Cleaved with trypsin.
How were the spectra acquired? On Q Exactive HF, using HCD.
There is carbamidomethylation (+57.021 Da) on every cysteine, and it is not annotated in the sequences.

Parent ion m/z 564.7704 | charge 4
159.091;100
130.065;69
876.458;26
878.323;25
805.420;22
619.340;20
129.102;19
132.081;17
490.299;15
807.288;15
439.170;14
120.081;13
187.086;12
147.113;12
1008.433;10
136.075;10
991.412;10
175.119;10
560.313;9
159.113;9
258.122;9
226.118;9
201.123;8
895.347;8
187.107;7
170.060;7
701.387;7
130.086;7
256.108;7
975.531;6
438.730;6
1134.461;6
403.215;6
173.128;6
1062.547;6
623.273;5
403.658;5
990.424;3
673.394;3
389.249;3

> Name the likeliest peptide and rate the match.
QEQAHDDAIWSVAWETNKK
Estimated confidence: secure

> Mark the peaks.
129.102 y1-H2O, 130.086 y1-NH3, 147.113 y1, 159.091 imm W, 159.113 internal-SV-CO, 187.107 internal-SV, 258.122 internal-AW, 389.249 y3, 403.215 y6++, 403.658 b7-H2O++, 438.730 y7++, 439.170 b8-H2O++, 490.299 y4, 619.340 y5, 805.420 y6, 807.288 b7-NH3, 876.458 y7, 878.323 b8-NH3, 895.347 b8, 975.531 y8, 990.424 b9-H2O, 991.412 b9-NH3, 1008.433 b9, 1062.547 y9